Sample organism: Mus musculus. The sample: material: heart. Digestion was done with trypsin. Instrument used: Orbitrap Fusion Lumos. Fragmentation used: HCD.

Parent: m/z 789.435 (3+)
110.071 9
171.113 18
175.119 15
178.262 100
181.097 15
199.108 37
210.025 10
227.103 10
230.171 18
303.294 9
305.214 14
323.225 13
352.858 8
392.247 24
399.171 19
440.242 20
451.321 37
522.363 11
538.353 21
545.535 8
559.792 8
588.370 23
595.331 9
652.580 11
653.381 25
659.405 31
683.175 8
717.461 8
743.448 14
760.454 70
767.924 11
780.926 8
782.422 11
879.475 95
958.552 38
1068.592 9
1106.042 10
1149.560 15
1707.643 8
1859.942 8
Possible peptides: {"[TMTpro]-SPVATPTPTMSLPEDSK[TMTpro]": "99%"}
Modifications: a TMTpro tag on the N-terminus and a TMTpro tag on K17
Molecular formula: C91[13C]14H174N20[15N]4O34S
Share of listed intensity explained: 58%
Taxon: Mus musculus
Observed mass: 2365.283 Da
Interpreted peaks:
y1 451.321
y2 538.353
y3 653.381
y4 782.422
y5 879.475
y5^2 440.242
b1 392.247
b3 588.370
b4 659.405
b5 760.454
b7 958.552
int. VA 171.113
int. TP-H2O 181.097
int. TP 199.108
int. PE 227.103
tag ion 305.214